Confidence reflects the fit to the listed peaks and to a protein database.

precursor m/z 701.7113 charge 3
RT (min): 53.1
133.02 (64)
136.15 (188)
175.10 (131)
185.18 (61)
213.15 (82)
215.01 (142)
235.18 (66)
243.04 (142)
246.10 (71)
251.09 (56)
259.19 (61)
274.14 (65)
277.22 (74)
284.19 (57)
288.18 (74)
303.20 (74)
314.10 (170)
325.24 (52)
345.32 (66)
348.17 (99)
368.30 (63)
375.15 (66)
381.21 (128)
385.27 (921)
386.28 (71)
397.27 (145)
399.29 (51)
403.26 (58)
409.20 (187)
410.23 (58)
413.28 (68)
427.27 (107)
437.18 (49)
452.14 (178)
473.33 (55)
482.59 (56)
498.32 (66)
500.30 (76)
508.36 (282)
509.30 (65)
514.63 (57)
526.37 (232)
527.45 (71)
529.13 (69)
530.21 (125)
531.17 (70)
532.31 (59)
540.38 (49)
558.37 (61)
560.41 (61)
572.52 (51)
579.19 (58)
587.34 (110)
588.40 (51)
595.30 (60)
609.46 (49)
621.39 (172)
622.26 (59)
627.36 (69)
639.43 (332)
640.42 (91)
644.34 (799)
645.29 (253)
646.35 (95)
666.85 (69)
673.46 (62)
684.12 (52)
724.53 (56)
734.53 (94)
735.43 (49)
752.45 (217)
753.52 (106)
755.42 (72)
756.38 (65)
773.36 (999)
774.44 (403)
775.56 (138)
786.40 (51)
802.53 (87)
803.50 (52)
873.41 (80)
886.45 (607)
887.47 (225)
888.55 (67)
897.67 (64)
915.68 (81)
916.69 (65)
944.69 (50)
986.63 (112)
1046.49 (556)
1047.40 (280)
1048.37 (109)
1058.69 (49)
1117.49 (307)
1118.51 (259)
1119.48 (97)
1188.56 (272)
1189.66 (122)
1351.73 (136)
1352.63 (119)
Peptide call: ELALVILYAAC[+57.0215]LEGSDPIR - secure
Theoretical neutral mass: 2102.1082 Da | Precursor error: +1.8 ppm | Explained intensity: 71% | Bond coverage: 17 of 18 | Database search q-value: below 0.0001 | Order taken from the database: E1-L2
Peak labels: 136.15: imm(Y) | 175.10: y1 | 243.04: b2 | 288.18: y2 | 314.10: b3 | 385.27: y3 | 386.28: y3 M+1 | 399.29: a4 | 409.20: b4-H2O | 410.23: b4-H2O M+1 | 427.27: b4 | 498.32: a5 | 500.30: y4 | 508.36: b5-H2O | 509.30: b5-H2O M+1 | 526.37: b5 | 527.45: b5 M+1 | 587.34: y5 | 588.40: y5 M+1 | 609.46: b11++ | 621.39: b6-H2O | 622.26: b6-H2O M+1 | 639.43: b6 | 640.42: b6 M+1 | 644.34: y6 | 645.29: y6 M+1 | 734.53: b7-H2O | 735.43: b7-H2O M+1 | 752.45: b7 | 753.52: b7 M+1 | 755.42: y7-H2O | 773.36: y7 | 774.44: y7 M+1 | 802.53: b15++ | 886.45: y8 | 887.47: y8 M+1 | 915.68: b8 | 986.63: b9 | 1046.49: y9 | 1047.40: y9 M+1 | 1117.49: y10 | 1118.51: y10 M+1 | 1188.56: y11 | 1189.66: y11 M+1 | 1351.73: y12 | 1352.63: y12 M+1

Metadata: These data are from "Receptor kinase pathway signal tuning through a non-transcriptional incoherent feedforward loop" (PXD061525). Derived from Arabidopsis thaliana. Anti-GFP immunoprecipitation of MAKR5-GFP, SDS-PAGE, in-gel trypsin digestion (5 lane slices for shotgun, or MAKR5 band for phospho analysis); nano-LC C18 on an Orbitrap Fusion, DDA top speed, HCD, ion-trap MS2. Sample conditions: treatment: CLE45 peptide; material: roots; dose: 20 nM; time: 3 h treatment; extract: anti-GFP immunoprecipitate, gel lane 15-250 kDa. The sample was digested using trypsin. Instrument: Orbitrap Fusion. Fragment masses are of low resolution, good to about 0.5 m/z.